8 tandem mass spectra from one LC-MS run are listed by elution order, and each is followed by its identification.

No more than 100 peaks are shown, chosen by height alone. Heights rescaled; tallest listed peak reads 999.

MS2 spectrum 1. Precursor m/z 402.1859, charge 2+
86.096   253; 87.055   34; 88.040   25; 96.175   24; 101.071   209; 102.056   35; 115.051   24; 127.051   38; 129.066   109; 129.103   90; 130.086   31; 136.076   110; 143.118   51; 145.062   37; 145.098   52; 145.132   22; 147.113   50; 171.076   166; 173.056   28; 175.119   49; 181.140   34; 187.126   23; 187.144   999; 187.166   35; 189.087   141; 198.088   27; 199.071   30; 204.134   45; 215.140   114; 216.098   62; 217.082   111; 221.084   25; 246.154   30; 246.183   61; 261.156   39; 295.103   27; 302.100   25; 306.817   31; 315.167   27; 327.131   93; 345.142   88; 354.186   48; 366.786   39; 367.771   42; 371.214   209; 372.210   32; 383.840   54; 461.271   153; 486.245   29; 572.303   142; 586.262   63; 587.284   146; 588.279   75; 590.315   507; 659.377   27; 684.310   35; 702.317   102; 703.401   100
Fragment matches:
147.113,y1
204.134,y2
261.156,y3
588.279,y5
216.098,b2
315.167,b3
129.103,y1-H2O
130.086,y1-NH3
198.088,b2-H2O
199.071,b2-NH3
87.055,a1
Leading candidate: NTVC[+125.0477]GGK
ID confidence: very likely, 90%
Observed mass: 802.357 Da

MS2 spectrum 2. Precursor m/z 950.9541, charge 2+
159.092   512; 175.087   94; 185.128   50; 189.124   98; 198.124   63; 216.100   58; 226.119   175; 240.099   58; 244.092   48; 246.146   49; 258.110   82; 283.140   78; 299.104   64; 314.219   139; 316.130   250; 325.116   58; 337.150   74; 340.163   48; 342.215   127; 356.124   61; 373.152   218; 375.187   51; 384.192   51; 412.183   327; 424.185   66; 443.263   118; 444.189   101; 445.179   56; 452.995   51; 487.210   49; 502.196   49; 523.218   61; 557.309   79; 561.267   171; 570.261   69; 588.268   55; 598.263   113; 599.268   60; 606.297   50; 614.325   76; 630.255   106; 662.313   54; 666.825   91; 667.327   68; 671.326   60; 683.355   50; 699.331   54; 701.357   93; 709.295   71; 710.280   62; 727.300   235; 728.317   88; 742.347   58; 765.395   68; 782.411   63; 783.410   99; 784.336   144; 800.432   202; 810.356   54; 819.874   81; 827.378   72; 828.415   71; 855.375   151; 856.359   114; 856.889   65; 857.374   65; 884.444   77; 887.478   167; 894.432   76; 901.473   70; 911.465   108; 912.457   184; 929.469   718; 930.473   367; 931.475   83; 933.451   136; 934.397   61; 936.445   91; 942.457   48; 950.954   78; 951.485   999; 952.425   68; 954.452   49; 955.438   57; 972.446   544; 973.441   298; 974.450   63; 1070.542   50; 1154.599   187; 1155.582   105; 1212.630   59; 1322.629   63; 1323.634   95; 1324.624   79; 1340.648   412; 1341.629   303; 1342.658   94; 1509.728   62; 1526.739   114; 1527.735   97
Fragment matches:
189.124,y2
246.146,y3
375.187,y4
561.267,y5
972.446,y9
342.215,b2
443.263,b3
557.309,b4
614.325,b5
701.357,b6
800.432,b7
929.469,b8
1154.599,b10
606.297,b11 2+
1340.648,b12
1526.739,b13
856.889,b15 2+
857.374,y8-H2O
954.452,y9-H2O
683.355,b6-H2O
782.411,b7-H2O
783.410,b7-NH3
911.465,b8-H2O
912.457,b8-NH3
1322.629,b12-H2O
1323.634,b12-NH3
662.313,b12-NH3 2+
819.874,b14-NH3 2+
314.219,a2
901.473,a8
942.457,precursor-NH3 2+
950.954,precursor 2+
198.124,int. PQ-CO
216.100,int. TN
226.119,int. PQ
240.099,int. EGA-H2O
258.110,int. EGA
283.140,int. PQG
316.130,int. EW
373.152,int. GEW
412.183,int. EPQG
444.189,int. WEGA
502.196,int. GEWE
598.263,int. PQGEW
159.092,imm. W
599.268,int. PQGEW isotope
930.473,b8 isotope
931.475,b8 2nd isotope
973.441,y9 isotope
974.450,y9 2nd isotope
1527.735,b13 isotope
Leading candidate: K(+114.04)VTNGSVEPQGEWEGAV
ID confidence: near certain, 99%
Modified residues: a diglycine remnant of ubiquitin on K1
Mass error: -1.4 ppm
Bond coverage: 13 of 16
Observed mass: 1899.894 Da
Order taken from the database: K1-V2, P9-Q10, A16-V17

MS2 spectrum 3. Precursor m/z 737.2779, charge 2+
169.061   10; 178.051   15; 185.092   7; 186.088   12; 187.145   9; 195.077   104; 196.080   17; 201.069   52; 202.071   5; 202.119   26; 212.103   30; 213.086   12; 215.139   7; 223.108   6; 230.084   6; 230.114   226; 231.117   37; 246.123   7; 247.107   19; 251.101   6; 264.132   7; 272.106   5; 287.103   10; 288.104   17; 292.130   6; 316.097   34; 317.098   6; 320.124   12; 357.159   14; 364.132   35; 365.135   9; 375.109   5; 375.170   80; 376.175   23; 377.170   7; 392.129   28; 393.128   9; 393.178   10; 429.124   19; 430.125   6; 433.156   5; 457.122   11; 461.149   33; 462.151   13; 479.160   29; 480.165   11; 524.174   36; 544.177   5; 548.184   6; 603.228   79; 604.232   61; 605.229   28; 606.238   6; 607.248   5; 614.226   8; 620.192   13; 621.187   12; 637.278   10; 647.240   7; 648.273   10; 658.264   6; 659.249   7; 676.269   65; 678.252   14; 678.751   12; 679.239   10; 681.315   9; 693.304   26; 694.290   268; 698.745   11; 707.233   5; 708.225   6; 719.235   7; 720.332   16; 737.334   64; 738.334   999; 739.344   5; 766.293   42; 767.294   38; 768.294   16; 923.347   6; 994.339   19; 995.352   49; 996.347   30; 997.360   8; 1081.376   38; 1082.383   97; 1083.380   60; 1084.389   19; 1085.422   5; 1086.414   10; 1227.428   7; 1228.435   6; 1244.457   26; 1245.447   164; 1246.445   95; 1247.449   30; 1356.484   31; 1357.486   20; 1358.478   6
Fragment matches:
375.170,y2
603.228,y3
766.293,y4
994.339,y5
1081.376,y6
1244.457,y7
230.114,b2
393.178,b3
357.159,y2-H2O
1227.428,y7-NH3
212.103,b2-H2O
213.086,b2-NH3
202.119,a2
461.149,int. YSC[+125.0477]-H2O
479.160,int. YSC[+125.0477]
231.117,b2 isotope
376.175,y2 isotope
462.151,int. YSC[+125.0477]-H2O isotope
480.165,int. YSC[+125.0477] isotope
604.232,y3 isotope
605.229,y3 2nd isotope
606.238,y3 3rd isotope
767.294,y4 isotope
768.294,y4 2nd isotope
1228.435,y7-NH3 isotope
Leading candidate: TQYSC[+125.0477]YC[+125.0477]C[+125.0477]K
ID confidence: very likely, 90%
Observed mass: 1472.541 Da

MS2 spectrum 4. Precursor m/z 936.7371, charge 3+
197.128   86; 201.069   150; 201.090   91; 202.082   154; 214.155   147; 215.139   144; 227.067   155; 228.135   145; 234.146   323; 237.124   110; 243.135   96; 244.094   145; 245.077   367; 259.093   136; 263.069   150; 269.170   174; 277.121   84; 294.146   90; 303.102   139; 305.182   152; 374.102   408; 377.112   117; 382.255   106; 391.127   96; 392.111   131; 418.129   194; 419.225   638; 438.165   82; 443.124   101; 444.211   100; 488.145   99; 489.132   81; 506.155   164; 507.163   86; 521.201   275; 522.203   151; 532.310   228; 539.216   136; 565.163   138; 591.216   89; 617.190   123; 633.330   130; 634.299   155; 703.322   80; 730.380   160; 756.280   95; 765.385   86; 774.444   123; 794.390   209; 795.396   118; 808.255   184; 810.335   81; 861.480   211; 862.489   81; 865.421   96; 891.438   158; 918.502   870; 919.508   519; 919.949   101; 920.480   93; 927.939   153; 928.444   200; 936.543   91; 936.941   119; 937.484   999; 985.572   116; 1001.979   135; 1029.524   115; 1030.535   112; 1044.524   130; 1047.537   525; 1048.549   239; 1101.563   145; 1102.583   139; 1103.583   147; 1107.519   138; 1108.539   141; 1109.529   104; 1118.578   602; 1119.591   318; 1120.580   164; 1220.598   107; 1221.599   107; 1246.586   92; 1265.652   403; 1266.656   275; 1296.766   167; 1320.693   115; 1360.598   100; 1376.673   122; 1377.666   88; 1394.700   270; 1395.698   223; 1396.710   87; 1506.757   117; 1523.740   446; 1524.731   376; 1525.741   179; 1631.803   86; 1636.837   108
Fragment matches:
234.146,y2
305.182,y3
419.225,y4
532.310,y5
774.444,y6
861.480,y7
918.502,y8
1047.537,y9
1118.578,y10
1265.652,y11
633.330,y11 2+
1394.700,y12
1523.740,y13
1636.837,y14
303.102,b2
418.129,b3
565.163,b4
808.255,b6
1029.524,y9-H2O
1101.563,y10-NH3
1376.673,y12-H2O
374.102,int. EDM(+15.99)-H2O
377.112,int. DM(+15.99)N
391.127,int. M(+15.99)NE
392.111,int. EDM(+15.99)
444.211,int. SNIE
506.155,int. EDM(+15.99)N
507.163,int. EDM(+15.99)N isotope
862.489,y7 isotope
919.508,y8 isotope
1030.535,y9-H2O isotope
1048.549,y9 isotope
1119.591,y10 isotope
1266.656,y11 isotope
1377.666,y12-H2O isotope
1395.698,y12 isotope
1396.710,y12 2nd isotope
1524.731,y13 isotope
1525.741,y13 2nd isotope
Leading candidate: (+42.01)-MEDM(+15.99)NEYSNIEEFAEGSK(+114.04)INASK
ID confidence: near certain, 99%
Modified residues: acetylation on the N-terminus, oxidation on M4 and a diglycine remnant of ubiquitin on K18
Mass error: -0.3 ppm
Bond coverage: 17 of 22
Observed mass: 2807.189 Da
Order taken from the database: M1-E2, N5-E6, Y7-N9, S22-K23

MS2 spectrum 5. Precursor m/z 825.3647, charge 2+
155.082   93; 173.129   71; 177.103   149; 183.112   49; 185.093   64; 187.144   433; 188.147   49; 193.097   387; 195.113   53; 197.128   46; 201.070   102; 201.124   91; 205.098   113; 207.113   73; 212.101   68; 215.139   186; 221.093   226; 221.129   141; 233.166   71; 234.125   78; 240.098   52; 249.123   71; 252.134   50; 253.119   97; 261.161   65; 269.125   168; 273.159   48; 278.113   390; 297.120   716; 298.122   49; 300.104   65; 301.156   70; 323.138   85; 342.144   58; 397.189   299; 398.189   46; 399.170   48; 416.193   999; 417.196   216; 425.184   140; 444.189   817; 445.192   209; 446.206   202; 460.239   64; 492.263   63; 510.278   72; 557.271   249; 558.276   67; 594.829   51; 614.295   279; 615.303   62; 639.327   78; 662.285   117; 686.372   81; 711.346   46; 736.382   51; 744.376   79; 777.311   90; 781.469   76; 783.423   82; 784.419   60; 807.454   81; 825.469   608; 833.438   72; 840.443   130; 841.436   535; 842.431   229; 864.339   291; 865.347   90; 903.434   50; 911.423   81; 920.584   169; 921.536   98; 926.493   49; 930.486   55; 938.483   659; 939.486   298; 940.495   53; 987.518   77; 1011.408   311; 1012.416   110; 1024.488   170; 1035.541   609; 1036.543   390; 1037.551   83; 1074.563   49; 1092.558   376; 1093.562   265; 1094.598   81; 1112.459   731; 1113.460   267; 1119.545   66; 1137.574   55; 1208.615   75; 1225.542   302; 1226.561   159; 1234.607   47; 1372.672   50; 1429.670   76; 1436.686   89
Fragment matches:
446.206,y3
662.285,y5
777.311,y6
864.339,y7
1011.408,y8
1112.459,y9
1225.542,y10
221.093,b2
278.113,b3
425.184,b4
639.327,b6
201.124,y2-NH3
193.097,a2
397.189,a4
398.189,a4 isotope
865.347,y7 isotope
1012.416,y8 isotope
1113.460,y9 isotope
Leading candidate: GYGFITFSDSEC[+125.0477]AK
ID confidence: very likely, 90%
Observed mass: 1648.715 Da

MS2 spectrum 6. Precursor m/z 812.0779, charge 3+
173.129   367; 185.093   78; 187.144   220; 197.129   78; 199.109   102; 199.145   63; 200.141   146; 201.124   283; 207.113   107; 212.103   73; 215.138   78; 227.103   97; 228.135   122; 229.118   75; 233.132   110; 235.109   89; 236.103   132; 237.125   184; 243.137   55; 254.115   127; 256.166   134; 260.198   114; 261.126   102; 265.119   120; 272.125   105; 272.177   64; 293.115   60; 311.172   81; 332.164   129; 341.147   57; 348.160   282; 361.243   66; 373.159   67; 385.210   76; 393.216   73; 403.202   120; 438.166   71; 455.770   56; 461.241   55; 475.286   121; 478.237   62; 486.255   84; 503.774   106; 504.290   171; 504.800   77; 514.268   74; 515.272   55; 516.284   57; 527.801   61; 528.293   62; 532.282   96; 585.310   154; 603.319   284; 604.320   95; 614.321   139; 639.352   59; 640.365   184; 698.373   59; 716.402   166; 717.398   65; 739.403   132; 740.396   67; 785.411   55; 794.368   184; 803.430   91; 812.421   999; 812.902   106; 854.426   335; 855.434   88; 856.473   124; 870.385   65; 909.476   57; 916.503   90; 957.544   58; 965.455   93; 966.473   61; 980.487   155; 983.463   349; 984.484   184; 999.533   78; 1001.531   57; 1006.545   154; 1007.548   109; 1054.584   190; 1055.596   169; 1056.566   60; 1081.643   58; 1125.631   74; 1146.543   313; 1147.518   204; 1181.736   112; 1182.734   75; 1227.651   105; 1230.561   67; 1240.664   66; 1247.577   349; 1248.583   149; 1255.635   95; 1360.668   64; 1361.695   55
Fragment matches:
260.198,y2
361.243,y3
475.286,y4
739.403,y6
854.426,y7
983.463,y8
1146.543,y9
1247.577,y10
1360.668,y11
201.124,b2
348.160,b3
461.241,b4
532.282,b5
603.319,b6
716.402,b7
803.430,b8
311.172,y5-NH3 2+
965.455,y8-H2O
1230.561,y10-NH3
514.268,b5-H2O
585.310,b6-H2O
785.411,b8-H2O
173.129,a2
504.290,a5
254.115,int. SPS-H2O
256.166,int. IAA
272.125,int. SPS
332.164,int. M(+15.99)IA
385.210,int. ISPS
403.202,int. M(+15.99)IAA
486.255,int. PSSLT
604.320,b6 isotope
855.434,y7 isotope
1248.583,y10 isotope
Leading candidate: TVM(+15.99)IAAISPSSLTYEDTYNTLK
ID confidence: near certain, 99%
Modified residues: oxidation on M3
Mass error: +5.5 ppm
Bond coverage: 16 of 21
Observed mass: 2433.212 Da
Order taken from the database: T1-V2, P9-S11, T17-Y18, L21-K22

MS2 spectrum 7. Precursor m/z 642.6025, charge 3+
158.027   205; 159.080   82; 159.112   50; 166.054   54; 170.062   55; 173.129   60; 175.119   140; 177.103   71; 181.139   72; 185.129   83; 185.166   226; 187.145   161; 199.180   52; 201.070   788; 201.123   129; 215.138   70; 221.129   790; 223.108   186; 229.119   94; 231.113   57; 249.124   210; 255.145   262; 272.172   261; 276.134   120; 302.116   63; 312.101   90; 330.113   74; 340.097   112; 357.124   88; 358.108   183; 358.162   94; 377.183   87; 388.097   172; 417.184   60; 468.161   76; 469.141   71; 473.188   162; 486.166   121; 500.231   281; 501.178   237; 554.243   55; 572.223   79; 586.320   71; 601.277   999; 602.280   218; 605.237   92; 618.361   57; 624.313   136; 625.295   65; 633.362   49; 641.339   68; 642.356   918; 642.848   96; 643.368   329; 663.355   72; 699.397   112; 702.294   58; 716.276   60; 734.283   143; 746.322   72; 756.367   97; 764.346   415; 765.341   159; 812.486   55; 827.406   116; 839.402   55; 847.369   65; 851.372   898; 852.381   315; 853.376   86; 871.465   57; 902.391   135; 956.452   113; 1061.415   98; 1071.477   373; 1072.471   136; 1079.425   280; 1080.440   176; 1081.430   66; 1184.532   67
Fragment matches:
175.119,y1
272.172,y2
500.231,y3
601.277,y4
764.346,y5
851.372,y6
1079.425,y7
249.124,b2
377.183,b3
605.237,b4
734.283,b5
847.369,b6
255.145,y2-NH3
746.322,y5-H2O
417.184,y6-H2O 2+
1061.415,y7-H2O
231.113,b2-H2O
716.276,b5-H2O
221.129,a2
276.134,int. FQ
302.116,int. TC[+125.0477]-CO
312.101,int. TC[+125.0477]-H2O
330.113,int. TC[+125.0477]
340.097,int. C[+125.0477]E-H2O
357.124,int. QC[+125.0477]
358.108,int. C[+125.0477]E
486.166,int. QC[+125.0477]E
602.280,y4 isotope
852.381,y6 isotope
Leading candidate: TFQC[+125.0477]ELC[+125.0477]SYTC[+125.0477]PR
ID confidence: very likely, 90%
Observed mass: 1924.786 Da

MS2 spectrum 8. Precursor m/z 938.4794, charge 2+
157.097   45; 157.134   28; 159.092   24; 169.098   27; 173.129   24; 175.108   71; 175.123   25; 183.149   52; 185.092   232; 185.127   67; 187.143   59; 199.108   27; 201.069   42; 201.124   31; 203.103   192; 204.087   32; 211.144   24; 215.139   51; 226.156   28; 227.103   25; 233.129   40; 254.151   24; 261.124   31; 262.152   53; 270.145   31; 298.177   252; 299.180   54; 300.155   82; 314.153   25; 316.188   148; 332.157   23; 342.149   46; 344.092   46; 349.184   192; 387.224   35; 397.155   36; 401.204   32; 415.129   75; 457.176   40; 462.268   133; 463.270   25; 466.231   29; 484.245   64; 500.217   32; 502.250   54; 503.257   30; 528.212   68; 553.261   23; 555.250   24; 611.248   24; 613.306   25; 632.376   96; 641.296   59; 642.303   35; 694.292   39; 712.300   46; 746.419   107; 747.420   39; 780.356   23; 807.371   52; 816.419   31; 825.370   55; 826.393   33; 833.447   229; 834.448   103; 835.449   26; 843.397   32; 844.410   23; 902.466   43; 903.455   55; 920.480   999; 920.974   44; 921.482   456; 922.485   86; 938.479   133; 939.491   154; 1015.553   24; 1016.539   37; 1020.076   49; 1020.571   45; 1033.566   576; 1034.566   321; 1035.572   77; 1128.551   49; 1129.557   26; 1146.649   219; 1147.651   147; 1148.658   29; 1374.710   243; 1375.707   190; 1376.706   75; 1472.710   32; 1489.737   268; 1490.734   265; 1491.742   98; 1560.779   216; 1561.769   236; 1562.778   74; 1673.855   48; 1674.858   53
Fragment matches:
262.152,y2
349.184,y3
462.268,y4
632.376,y6
746.419,y7
833.447,y8
920.480,y9
1033.566,y10
1146.649,y11
1374.710,y12
1489.737,y13
1560.779,y14
1673.855,y15
203.103,b2
316.188,b3
387.224,b4
502.250,b5
843.397,b7
332.157,y3-NH3
816.419,y8-NH3
902.466,y9-H2O
903.455,y9-NH3
1015.553,y10-H2O
1016.539,y10-NH3
1472.710,y13-NH3
185.092,b2-H2O
298.177,b3-H2O
484.245,b5-H2O
712.300,b6-H2O
175.108,a2
938.479,precursor 2+
173.129,int. IS-CO
187.143,int. TL-CO
201.124,int. IS
215.139,int. TL
300.155,int. LAD
314.153,int. C[+125.0477]L-CO
342.149,int. C[+125.0477]L
344.092,int. DC[+125.0477]
401.204,int. TLAD
415.129,int. ADC[+125.0477]
457.176,int. DC[+125.0477]L
528.212,int. LADC[+125.0477]
299.180,b3-H2O isotope
463.270,y4 isotope
503.257,b5 isotope
747.420,y7 isotope
834.448,y8 isotope
835.449,y8 2nd isotope
921.482,y9 isotope
922.485,y9 2nd isotope
1034.566,y10 isotope
1035.572,y10 2nd isotope
1147.651,y11 isotope
1148.658,y11 2nd isotope
1375.707,y12 isotope
1376.706,y12 2nd isotope
1490.734,y13 isotope
1491.742,y13 2nd isotope
1561.769,y14 isotope
1562.778,y14 2nd isotope
1674.858,y15 isotope
Leading candidate: TTLADC[+125.0477]LISSNGIISSR
ID confidence: very likely, 90%
Observed mass: 1874.944 Da

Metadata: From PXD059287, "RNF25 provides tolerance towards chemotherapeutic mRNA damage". The sample was taken from Homo sapiens. Recorded for this sample: strain: HAP1; material: cells; dose: 5 µM; time: 4 hours; extract: diGly (ubiquitin remnant) peptide enrichment. The sample was digested using trypsin. The instrument was Q Exactive Plus, and the fragmentation method was HCD.